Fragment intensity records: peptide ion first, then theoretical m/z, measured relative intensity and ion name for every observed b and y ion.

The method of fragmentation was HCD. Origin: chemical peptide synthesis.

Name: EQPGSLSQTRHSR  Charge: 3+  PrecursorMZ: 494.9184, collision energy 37
175.119	7	y1
258.108	6	b2
262.151	2	y2
399.210	5	y3
436.228	7	y7++
492.770	5	y8++
536.286	13	y9++
564.797	44	y10++
613.323	100	y11++
656.359	1	y5

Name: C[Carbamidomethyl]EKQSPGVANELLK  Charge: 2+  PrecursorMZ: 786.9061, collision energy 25
147.113	18	y1
260.197	9	y2
290.081	26	b2
373.281	5	y3
418.175	31	b3
546.234	27	b4
600.769	17	b11++
616.366	6	y5
633.266	60	b5
642.370	62	y12++
657.311	14	b12++
687.404	20	y6
713.853	9	b13++
886.409	24	b8
940.546	100	y9
1027.578	71	y10
1155.637	29	y11
1283.732	7	y12

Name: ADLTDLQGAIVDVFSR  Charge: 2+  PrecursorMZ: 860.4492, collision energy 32
175.119	20	y1
187.071	4	b2
262.151	7	y2
300.155	14	b3
409.219	13	y3
508.288	28	y4
516.230	16	b5
546.296	12	y10++
623.315	17	y5
629.314	6	b6
722.383	24	y6
757.373	5	b7
835.467	23	y7
885.431	5	b9
906.504	16	y8
963.526	100	y9
1091.584	52	y10
1204.668	22	y11
1319.695	21	y12
1420.743	9	y13

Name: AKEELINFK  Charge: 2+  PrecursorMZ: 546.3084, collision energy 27
147.113	21	y1
200.139	39	b2
294.181	11	y2
329.182	10	b3
408.224	16	y3
510.790	32	y8++
521.308	13	y4
571.309	10	b5
634.392	24	y5
684.393	8	b6
763.435	38	y6
798.436	4	b7
892.477	100	y7
945.504	5	b8